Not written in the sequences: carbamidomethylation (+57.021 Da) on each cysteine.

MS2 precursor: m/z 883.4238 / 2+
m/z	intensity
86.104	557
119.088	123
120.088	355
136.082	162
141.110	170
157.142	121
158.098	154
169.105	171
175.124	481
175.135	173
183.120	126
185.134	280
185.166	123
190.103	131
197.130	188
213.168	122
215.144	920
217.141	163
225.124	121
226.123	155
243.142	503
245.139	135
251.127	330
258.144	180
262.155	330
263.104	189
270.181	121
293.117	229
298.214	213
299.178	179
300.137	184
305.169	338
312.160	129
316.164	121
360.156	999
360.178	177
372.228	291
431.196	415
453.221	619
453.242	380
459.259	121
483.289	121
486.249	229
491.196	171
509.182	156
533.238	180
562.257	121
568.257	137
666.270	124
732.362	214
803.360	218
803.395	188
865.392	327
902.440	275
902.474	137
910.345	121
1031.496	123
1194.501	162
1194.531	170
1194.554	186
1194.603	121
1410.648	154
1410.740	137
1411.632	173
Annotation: 175.12 = y1, 262.16 = y2, 732.36 = y6, 803.40 = y7, 902.47 = y8, 1031.50 = y9, 1194.55 = y10, 1410.65 = y12, 243.14 = b2, 158.10 = y1-NH3, 486.25 = y4-H2O, 225.12 = b2-H2O, 215.14 = a2, 509.18 = SEYE internal, 1411.63 = y12 M+1
Best candidate: EIISEYEVANNLESR (almost certain, 99%)
Calculated mass: 1764.8530 Da
Error: -11.3 ppm
Bond coverage: 9 of 14
Source protein: ATP-dependent zinc metalloprotease FtsH (ftsH, P71408)
Position in protein: 609-623
Organism: Helicobacter pylori
Measured neutral mass: 1764.833 Da

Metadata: Conditions of this sample: organism: Helicobacter pylori. Protein digestion was performed with trypsin.